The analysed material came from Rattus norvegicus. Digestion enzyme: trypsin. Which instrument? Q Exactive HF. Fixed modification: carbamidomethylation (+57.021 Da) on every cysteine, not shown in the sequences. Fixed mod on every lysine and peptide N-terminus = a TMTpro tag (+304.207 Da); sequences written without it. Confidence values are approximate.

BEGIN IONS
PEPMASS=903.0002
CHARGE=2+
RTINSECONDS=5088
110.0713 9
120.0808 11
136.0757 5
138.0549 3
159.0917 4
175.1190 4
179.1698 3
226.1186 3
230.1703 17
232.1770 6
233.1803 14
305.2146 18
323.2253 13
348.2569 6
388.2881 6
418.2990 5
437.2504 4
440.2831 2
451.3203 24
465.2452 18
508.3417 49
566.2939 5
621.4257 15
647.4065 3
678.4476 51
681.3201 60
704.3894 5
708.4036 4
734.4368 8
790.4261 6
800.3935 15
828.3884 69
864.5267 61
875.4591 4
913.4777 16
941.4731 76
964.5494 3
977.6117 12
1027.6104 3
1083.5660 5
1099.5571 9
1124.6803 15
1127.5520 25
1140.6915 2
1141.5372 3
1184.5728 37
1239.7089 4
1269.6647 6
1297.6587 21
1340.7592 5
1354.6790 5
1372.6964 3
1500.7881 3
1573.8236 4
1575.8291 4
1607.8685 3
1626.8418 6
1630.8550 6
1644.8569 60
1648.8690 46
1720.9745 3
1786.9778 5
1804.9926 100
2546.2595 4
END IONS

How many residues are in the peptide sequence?
Number of residues: 10.

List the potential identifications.
CTDFIWGIGK
Posterior probability: 0.99

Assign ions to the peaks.
y1+ = 451.3203, y2+ = 508.3417, y3+ = 621.4257, y4+ = 678.4476, y5+ = 864.5267, y6+ = 977.6117, y7+ = 1124.6803, y8+ = 1239.7089, y9+ = 1340.7592, b1+ = 465.2452, b2+ = 566.2939, b3+ = 681.3201, b4+ = 828.3884, b5+ = 941.4731, b6+ = 1127.5520, b7+ = 1184.5728, b8+ = 1297.6587, b9+ = 1354.6790, a1+ = 437.2504, a4+ = 800.3935, a5+ = 913.4777, a6+ = 1099.5571, a8+ = 1269.6647, parent+ = 1804.9926, imm F = 120.0808, imm W = 159.0917, intact tag = 305.2146